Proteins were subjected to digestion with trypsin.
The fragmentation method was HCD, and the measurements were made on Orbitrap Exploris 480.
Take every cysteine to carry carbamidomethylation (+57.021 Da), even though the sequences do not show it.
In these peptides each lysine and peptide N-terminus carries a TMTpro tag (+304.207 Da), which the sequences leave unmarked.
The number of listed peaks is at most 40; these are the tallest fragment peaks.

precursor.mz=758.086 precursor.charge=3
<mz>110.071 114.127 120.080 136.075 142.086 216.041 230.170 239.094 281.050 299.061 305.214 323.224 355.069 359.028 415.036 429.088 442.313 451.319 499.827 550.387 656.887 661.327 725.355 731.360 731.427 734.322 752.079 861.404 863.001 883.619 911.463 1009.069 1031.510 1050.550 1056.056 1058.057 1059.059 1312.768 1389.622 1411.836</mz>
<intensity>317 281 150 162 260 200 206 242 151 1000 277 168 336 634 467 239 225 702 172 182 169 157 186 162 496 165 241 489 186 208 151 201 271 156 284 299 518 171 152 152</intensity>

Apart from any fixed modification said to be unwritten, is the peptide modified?
Modified: yes (phosphorylation on Y1).

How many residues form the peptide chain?
Peptide length = 12 residues.

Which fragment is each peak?
451.319 → y1
861.404 → b4
305.214 → cleaved tag
1031.510 → b6
752.079 → precursor-H2O^3
442.313 → y2^2
883.619 → y2
216.041 → immonium Y(ph)
863.001 → y11^2
499.827 → y3^2
1312.768 → y7
656.887 → y7^2
136.075 → immonium Y
661.327 → b2
1411.836 → y8
1389.622 → b10
911.463 → b11^2

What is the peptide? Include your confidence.
Y(ph)LAEVAAGDDKK
Confidence: 99%

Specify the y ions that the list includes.
y1, y2, y3, y7, y8 and y11.